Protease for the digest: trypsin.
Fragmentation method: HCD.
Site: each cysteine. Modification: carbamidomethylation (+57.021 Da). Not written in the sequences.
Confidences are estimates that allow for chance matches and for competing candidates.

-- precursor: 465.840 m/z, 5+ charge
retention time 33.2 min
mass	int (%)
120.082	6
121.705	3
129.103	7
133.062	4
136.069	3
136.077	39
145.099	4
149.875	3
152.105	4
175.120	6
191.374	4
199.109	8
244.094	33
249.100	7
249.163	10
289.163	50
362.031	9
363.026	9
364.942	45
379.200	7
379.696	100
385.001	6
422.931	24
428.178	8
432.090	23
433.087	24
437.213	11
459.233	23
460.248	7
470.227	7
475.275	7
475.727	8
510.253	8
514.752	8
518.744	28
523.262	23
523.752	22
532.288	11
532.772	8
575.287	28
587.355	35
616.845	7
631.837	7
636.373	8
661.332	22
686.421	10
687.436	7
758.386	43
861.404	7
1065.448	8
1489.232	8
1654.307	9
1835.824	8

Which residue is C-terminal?
Arginine, symbol R.

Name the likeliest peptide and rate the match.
{"QHKIPTNDELLYDPEKDNR": "99%"}

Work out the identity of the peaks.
{"175.120": "y1 +R", "289.163": "y2 +N", "532.288": "y4 +KD", "661.332": "y5 +E", "758.386": "y6 +P", "379.696": "y6(2+)", "437.213": "y7(2+) +D", "518.744": "y8(2+) +Y", "575.287": "y9(2+) +L", "631.837": "y10(2+) +L", "861.404": "y14(2+)", "523.262": "b13(3+)", "249.100": "b2-NH3", "459.233": "b8-NH3(2+)", "523.752": "b9-NH3(2+)", "199.109": "int(PT)", "428.178": "int(PTND)", "470.227": "int(DPEK)", "136.077": "immonium Y"}